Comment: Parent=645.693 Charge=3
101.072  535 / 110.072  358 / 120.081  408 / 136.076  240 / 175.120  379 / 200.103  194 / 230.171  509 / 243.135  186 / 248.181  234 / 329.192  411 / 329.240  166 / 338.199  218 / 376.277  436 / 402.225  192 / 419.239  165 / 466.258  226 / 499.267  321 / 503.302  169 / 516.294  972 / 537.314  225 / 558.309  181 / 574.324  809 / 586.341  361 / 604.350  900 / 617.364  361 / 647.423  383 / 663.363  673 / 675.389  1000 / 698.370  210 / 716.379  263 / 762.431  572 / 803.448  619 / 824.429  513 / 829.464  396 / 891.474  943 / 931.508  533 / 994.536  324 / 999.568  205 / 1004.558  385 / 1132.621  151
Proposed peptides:
- [+229.1629]-VSSTAQQIEVFPPFR (firm, 99%)
Calculated monoisotopic mass: 1934.0465 Da; Bonds covered: 12 of 14; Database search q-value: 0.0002; Protein: Nuclear pore membrane glycoprotein 210 (Nup210, P11654); Protein positions: 1068-1082; Protein's organism: Rattus norvegicus
Peak assignments: 101.07 = immonium Q | 120.08 = immonium F | 175.12 = y1 | 200.10 = int. AQ | 230.17 = intact tag | 243.14 = int. IE | 329.24 = b1 | 419.24 = y3 | 499.27 = y4-NH3 | 503.30 = b3 | 516.29 = y4 | 586.34 = b4-H2O | 604.35 = b4 | 663.36 = y5 | 675.39 = b5 | 762.43 = y6 | 803.45 = b6 | 891.47 = y7 | 931.51 = b7 | 1004.56 = y8 | 1132.62 = y9

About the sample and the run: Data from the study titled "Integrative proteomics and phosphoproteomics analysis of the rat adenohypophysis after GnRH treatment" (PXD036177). Sample species: Rattus norvegicus. Conditions of this sample: material: adenohypophysis; multiplexed conditions: negative control and GnRH (gonadorelin) treated. Proteins were cut into peptides with trypsin. Mass spectrometer Q Exactive HF, fragmentation HCD.